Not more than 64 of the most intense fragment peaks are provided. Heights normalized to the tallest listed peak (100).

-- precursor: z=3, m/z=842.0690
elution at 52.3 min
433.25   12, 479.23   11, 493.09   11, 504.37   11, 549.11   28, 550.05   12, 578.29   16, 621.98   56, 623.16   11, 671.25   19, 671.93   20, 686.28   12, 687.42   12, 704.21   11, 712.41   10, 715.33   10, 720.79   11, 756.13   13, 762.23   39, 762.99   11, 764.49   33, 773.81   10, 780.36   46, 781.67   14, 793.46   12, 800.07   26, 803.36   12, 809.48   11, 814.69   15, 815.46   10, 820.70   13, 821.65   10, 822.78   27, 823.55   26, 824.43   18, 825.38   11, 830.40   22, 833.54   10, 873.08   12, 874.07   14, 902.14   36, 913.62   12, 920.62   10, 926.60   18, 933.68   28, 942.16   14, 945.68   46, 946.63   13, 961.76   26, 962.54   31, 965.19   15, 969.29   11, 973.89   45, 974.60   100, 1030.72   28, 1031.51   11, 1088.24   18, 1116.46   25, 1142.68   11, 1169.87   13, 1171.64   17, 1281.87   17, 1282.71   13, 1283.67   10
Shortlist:
* VSYDLGSGM(+15.99)ASVVSNQNHNDGK(+229.16)	0.99
Modified residues: oxidation on M9 and a TMT 6/10/11-plex tag on K22
Monoisotopic mass: 2523.1863 Da
Cleavages seen: 12 of 21
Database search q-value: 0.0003
Protein: Laminin subunit alpha-2 (LAMA2, P24043)
Order not fixed by the main ion series: V1-S2, G8-M9, S14-Q16, N17-D20, G21-K22
Assignments:
  433.25 y2
  578.29 b5
  621.98 y9^2
  720.79 y11^2
  764.49 y12^2
  780.36 y20^3
  800.07 y13^2
  902.14 y15^2
  913.62 y6
  945.68 y16^2
  973.89 y17^2
  1030.72 y18^2
  1088.24 y19^2
  1169.87 y20^2

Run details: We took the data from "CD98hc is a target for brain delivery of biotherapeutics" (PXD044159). Sample species: Homo sapiens. Enzyme: trypsin. The spectra come from Orbitrap Fusion, and fragmentation was by CID. MS2 resolution: low (0.5 m/z tolerance).